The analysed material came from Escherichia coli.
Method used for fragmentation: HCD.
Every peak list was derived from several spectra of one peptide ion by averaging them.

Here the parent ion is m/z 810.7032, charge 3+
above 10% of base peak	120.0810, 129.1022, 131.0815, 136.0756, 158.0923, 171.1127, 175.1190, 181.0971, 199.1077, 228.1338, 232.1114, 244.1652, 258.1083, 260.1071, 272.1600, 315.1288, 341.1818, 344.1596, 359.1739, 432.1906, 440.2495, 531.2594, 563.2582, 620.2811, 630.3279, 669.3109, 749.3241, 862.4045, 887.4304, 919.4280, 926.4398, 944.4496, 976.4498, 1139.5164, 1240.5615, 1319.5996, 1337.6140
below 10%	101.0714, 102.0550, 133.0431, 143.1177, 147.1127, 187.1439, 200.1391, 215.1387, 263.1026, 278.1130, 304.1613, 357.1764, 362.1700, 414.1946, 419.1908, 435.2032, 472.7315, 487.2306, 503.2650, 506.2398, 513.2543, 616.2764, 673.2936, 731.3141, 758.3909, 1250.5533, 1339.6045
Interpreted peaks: 175.1190: y1 | 304.1613: y2 | 435.2032: y3 | 506.2398: y4 | 563.2582: y5 | 620.2811: y6 | 749.3241: y7 | 862.4045: y8 | 919.4280: y9 | 976.4498: y10 | 1139.5164: y11 | 1240.5615: y12 | 1337.6140: y13 | 669.3109: y13++ | 158.0923: y1-NH3 | 731.3141: y7-H2O | 1319.5996: y13-H2O | 143.1177: int GL-CO | 171.1127: int GL | 181.0971: int PT-H2O | 199.1077: int PT | 200.1391: int VQ-CO | 228.1338: int VQ | 258.1083: int QE | 260.1071: int GAM | 278.1130: int YGG | 315.1288: int QEG | 344.1596: int PTY-H2O | 357.1764: int VQE | 362.1700: int PTY | 414.1946: int VQEG | 419.1908: int PTYG | 101.0714: imm Q | 102.0550: imm E | 120.0810: imm F | 136.0756: imm Y
Peptide: [Carboxymethyl]-TLC[Carboxymethyl]VVQEGFPTYGGLEGGAMER
Confidence: 99%
Mods: carboxymethylation on the N-terminus and carboxymethylation on C3 | Elemental formula: C104H160N26O37S2 | Theoretical neutral mass: 2429.0879 Da | Source protein: Tryptophanase (tnaA, P0A853) | Position in protein: 296-317 | Species: Escherichia coli | Order not shown by the fragments: T1-F9